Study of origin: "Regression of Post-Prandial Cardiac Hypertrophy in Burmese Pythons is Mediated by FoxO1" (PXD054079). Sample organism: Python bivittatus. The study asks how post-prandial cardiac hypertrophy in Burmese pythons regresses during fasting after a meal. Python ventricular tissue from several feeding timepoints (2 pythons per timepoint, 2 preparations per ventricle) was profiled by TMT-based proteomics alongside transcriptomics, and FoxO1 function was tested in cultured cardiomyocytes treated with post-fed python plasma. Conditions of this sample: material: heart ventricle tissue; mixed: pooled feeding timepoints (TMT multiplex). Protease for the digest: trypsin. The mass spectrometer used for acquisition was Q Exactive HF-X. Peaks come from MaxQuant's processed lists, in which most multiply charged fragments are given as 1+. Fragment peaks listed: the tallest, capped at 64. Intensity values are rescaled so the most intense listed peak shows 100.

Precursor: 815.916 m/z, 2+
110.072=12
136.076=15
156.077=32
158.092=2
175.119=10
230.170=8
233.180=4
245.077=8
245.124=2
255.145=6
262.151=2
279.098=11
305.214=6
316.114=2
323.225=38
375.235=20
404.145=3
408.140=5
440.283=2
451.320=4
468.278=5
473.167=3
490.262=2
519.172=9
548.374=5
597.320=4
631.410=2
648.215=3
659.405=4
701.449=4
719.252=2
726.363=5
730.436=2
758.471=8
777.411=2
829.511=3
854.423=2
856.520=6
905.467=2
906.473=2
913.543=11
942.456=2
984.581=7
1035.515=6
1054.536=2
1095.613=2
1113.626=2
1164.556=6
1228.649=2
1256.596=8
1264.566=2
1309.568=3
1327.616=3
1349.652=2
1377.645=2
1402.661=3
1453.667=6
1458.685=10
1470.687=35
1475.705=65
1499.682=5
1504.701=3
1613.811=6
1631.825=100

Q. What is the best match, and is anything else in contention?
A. (tmtpro)-YEEQSLSDISR (99%)

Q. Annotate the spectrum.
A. [(136.08, "immonium Y"), (158.09, "y1-17"), (175.12, "y1"), (245.12, "y2-17"), (262.15, "y2"), (305.21, "intact tag"), (375.24, "y3"), (440.28, "a1"), (468.28, "b1"), (490.26, "y4"), (597.32, "b2"), (726.36, "b3"), (777.41, "y7"), (854.42, "b4"), (905.47, "y8"), (1054.54, "b6"), (1256.60, "b8")]

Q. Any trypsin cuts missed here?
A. Missed sites: 0.

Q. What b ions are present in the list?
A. b1, b2, b3, b4, b6 and b8.

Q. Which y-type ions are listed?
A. y1, y2, y3, y4, y7 and y8.